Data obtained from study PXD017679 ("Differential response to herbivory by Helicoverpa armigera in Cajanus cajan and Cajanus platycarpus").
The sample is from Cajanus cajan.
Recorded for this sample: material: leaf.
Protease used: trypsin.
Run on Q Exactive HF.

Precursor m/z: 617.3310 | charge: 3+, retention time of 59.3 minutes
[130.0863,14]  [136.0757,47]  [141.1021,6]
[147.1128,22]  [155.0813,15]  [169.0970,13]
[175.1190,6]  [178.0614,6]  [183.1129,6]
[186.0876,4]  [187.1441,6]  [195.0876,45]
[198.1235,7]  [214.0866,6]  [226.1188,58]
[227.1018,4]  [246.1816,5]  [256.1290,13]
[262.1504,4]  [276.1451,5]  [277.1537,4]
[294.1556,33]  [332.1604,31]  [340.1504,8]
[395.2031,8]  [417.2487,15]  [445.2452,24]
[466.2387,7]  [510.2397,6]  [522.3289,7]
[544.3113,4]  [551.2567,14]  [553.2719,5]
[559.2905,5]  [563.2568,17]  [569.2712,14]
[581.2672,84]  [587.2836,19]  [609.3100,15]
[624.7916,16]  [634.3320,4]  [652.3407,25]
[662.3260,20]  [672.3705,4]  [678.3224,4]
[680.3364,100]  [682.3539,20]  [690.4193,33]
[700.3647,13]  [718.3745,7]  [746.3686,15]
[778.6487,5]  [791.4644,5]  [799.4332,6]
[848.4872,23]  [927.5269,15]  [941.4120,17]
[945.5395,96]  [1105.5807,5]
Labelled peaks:
147.11	y(1) +K
246.18	y(2) +V
522.33	y(4) +YI
690.42	y(6) +PA
791.46	y(7) +T
848.49	y(8) +G
945.54	y(9) +P
195.09	b(2) +GH
294.16	b(3) +V
395.20	b(4) +T
466.24	b(5) +A
581.27	b(6) +D
680.34	b(7) +V
746.37	b(15)(2+)
130.09	y(1)-NH3
927.53	y(9)-H2O
276.15	b(3)-H2O
563.26	b(6)-H2O
662.33	b(7)-H2O
553.27	a(6)
652.34	a(7)
141.10	internal-PA-CO
155.08	internal-PG
169.10	internal-PA
198.12	internal-PQ-CO
226.12	internal-PQ
256.13	internal-PGT
277.15	internal-YI
332.16	internal-PAY
445.25	internal-PAYI
544.31	internal-PAYIV
587.28	internal-PGTPAY
136.08	Y immonium
Putative peptide: GHVTADVPQPGTPAYIVK, probability 99%
Calculated mass: 1848.9734 Da | Share of listed intensity explained: 79% | Backbone bonds with an ion: 14 of 17 | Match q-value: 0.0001 | Organism: Cajanus cajan | Observed mass: 1848.971 Da | Order taken from the database: G1-H2, P8-Q9, P13-A14